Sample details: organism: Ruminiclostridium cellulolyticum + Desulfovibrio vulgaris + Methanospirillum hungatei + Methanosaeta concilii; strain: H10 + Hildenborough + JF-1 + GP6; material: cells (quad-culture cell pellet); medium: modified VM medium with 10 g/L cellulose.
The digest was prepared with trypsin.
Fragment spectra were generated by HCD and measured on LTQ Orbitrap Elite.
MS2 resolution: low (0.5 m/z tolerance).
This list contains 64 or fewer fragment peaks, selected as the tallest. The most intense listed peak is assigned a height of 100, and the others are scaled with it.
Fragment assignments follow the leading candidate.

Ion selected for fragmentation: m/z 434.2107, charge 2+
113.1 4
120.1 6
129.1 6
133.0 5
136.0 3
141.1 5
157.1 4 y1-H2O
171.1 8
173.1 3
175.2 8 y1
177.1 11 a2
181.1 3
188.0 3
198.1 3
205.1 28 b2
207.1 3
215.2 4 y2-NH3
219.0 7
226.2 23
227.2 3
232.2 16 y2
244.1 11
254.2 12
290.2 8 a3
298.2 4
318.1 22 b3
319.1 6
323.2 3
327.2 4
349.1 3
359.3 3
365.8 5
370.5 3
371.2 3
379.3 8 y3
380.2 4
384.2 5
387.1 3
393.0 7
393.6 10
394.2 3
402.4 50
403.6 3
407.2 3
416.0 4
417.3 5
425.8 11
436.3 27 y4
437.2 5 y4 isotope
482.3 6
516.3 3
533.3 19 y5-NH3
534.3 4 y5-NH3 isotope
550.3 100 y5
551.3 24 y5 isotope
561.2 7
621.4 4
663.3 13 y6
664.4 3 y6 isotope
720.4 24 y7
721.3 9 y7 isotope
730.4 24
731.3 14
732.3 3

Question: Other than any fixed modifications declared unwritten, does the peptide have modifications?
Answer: Yes, namely oxidation on M1.

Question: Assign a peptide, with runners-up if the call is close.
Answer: M[Oxidation]GINGFGR 99%

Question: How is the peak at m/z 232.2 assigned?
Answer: m/z 232.2 is y2: the last 2 residues (GR), charge 1+.

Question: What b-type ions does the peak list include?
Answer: b2 and b3.

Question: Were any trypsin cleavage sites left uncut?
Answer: Zero.